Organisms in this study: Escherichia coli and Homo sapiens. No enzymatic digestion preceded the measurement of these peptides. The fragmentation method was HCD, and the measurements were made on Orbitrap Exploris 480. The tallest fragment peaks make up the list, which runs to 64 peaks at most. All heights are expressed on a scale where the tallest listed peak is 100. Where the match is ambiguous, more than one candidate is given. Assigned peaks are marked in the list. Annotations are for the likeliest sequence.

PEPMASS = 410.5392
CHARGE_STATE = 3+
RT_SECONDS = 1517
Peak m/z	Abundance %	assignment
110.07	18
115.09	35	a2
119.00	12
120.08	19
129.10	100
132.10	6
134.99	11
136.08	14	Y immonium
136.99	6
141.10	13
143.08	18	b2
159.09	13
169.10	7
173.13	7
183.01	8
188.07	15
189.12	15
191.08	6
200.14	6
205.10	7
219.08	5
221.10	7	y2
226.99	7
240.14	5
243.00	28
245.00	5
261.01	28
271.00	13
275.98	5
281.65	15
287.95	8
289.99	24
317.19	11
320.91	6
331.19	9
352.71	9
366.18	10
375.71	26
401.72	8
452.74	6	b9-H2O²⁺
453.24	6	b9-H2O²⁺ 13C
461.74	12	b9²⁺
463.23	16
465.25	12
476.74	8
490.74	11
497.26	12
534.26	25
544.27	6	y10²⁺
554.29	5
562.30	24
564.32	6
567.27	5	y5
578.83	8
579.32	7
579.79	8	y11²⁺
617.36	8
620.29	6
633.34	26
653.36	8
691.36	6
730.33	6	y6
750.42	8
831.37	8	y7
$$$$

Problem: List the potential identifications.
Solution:
  AAGAKTYKMSMA - 0.99

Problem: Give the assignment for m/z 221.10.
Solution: m/z 221.10 is labelled y2, which refers to the last 2 residues (MA), charge 1+.